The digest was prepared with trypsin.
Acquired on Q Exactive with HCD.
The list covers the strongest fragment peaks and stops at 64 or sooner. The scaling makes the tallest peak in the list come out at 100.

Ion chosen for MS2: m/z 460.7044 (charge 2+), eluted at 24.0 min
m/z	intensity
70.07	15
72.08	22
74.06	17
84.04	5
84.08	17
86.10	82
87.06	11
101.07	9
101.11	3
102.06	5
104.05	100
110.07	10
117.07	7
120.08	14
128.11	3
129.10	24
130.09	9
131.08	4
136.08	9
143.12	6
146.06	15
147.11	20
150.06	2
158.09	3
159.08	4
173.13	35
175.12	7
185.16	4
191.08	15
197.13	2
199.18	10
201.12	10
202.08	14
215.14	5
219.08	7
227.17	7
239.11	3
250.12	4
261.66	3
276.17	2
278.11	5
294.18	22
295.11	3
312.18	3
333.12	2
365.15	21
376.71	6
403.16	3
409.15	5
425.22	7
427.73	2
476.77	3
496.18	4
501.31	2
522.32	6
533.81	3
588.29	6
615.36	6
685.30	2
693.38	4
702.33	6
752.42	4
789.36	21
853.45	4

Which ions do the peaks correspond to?
147.11 y1 +K | 294.18 y2 +F | 425.22 y3 +M | 588.29 y4 +Y | 702.33 y5 +N | 789.36 y6 +S | 219.08 b2 +MS | 333.12 b3 +N | 496.18 b4 +Y | 129.10 y1-H2O | 130.09 y1-NH3 | 276.17 y2-H2O | 685.30 y5-NH3 | 191.08 a2 | 365.15 SNY internal | 409.15 NYM internal | 84.08 imm K-NH3 | 87.06 imm N | 101.11 imm K | 104.05 imm M | 120.08 imm F | 136.08 imm Y

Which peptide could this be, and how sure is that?
MSNYMFK
Posterior probability: 99%

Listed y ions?
y1, y2, y3, y4, y5 and y6.

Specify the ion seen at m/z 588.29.
That peak, m/z 588.29, is y4: the last 4 residues (YMFK), charge 1+.

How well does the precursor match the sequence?
The mass error is +1.1 ppm, as the calculated m/z is 460.7039.

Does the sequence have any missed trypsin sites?
No site was missed.